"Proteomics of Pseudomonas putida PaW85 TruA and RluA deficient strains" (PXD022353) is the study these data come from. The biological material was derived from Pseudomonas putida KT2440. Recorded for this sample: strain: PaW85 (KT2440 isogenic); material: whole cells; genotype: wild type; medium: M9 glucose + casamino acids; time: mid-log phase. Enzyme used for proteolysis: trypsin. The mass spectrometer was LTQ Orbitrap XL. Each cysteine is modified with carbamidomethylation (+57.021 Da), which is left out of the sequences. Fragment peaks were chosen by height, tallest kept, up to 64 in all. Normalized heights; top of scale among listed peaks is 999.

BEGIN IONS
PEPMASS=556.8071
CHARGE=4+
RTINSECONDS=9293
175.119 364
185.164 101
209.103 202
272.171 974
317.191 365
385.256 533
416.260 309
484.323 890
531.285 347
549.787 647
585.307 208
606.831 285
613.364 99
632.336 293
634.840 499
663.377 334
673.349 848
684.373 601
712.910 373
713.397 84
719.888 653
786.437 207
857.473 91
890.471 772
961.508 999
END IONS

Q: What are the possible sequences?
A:
* TKLSN(deam)GALAVVAHAGGYEVIPR	0.85

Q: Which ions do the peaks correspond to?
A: y1 = 175.119, y2 = 272.171, y3 = 385.256, y4 = 484.323, y5 = 613.364, y8 = 890.471, y9 = 961.508, y10 2+ = 549.787, y11 2+ = 585.307, y12 2+ = 634.840, y13 2+ = 684.373, y14 2+ = 719.888, b7 = 673.349, b8 = 786.437, b9 = 857.473, int(AH) = 209.103

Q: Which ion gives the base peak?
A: m/z: 961.508 | Ion: y9 | Description: the last 9 residues (AGGYEVIPR), charge 1+